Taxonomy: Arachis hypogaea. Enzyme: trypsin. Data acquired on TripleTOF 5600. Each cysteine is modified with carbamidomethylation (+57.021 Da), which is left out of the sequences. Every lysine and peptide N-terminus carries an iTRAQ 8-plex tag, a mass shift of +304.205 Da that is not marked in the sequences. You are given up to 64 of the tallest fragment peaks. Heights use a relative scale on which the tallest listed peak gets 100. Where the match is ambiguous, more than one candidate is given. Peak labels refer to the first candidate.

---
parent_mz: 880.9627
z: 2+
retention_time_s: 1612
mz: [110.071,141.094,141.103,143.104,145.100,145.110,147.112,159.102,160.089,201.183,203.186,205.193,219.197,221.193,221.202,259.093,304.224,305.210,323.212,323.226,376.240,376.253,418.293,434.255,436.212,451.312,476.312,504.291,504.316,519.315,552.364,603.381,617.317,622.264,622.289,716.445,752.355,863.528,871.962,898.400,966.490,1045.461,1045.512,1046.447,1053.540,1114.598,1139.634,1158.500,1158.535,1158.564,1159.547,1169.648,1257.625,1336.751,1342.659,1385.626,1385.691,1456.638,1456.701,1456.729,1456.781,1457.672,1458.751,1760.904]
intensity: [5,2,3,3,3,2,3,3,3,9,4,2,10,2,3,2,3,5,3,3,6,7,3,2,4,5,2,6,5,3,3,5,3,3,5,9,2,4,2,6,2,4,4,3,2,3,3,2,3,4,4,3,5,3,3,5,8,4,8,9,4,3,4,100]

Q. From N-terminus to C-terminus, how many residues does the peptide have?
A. 13 amino acid residues.

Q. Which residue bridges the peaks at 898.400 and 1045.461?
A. Observed 147.061, residue mass 147.068, matched to phenylalanine (F).

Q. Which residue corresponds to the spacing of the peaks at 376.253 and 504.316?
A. The peaks are 128.063 apart, matching glutamine (Q) with residue mass 128.059.

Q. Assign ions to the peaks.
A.
ion	m/z
y4+	436.212
y6+	622.289
y8+	898.400
y9+	1045.461
y10+	1158.535
y11+	1257.625
y12+	1385.691
b1+	376.253
b2+	504.316
b3+	603.381
b5+	863.528
b7+	1139.634
a2+	476.312
p-H2O++	871.962

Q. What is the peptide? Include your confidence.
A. AQVIFFEGESSSR (confidence 0.99)

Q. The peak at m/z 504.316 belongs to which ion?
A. For m/z 504.316, the assignment is b2+: the first 2 residues (AQ), charge 1+.